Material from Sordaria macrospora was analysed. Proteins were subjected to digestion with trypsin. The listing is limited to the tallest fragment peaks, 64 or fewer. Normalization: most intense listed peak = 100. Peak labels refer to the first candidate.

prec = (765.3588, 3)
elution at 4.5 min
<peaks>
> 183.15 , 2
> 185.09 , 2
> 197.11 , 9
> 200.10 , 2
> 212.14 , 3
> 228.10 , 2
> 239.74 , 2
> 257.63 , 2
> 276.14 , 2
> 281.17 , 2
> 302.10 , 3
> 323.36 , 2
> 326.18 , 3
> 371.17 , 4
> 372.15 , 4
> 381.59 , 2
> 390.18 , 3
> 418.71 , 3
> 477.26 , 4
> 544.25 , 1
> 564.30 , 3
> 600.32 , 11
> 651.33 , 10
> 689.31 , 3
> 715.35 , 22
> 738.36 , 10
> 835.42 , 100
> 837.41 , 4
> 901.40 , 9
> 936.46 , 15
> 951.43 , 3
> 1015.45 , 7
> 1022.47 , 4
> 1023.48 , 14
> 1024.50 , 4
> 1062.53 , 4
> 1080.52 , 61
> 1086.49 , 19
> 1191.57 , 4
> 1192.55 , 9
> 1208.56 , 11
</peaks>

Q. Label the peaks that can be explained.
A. int(PS) = 185.09, int(AQ) = 200.10, b2-CH4SO = 212.14, b2 = 276.14, int(DGE) = 302.10, int(NAQG) = 371.17, int(GENA) = 372.15, b3 = 390.18, y4 = 477.26, y5 = 564.30, b5 = 600.32, y6 = 651.33, b6 = 715.35, y7 = 738.36, y8 = 835.42, b8-CH4SO = 837.41, b8 = 901.40, y9 = 936.46, b9 = 1015.45, y10 = 1023.48, y11 = 1080.52, b10 = 1086.49, y12-NH3 = 1191.57, y12 = 1208.56

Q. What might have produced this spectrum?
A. KM[+15.9949]NPIDGENAQGSTPSSSSKDK
Estimated confidence: almost certain

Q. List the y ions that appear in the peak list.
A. y4, y5, y6, y7, y8, y9, y10, y11 and y12.

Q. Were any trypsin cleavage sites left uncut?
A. After K1 and K20; 2 in total.

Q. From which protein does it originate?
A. Ubiquitin carboxyl-terminal hydrolase (SMACR_06800, A0A8S8ZPZ3), residues 380 to 401.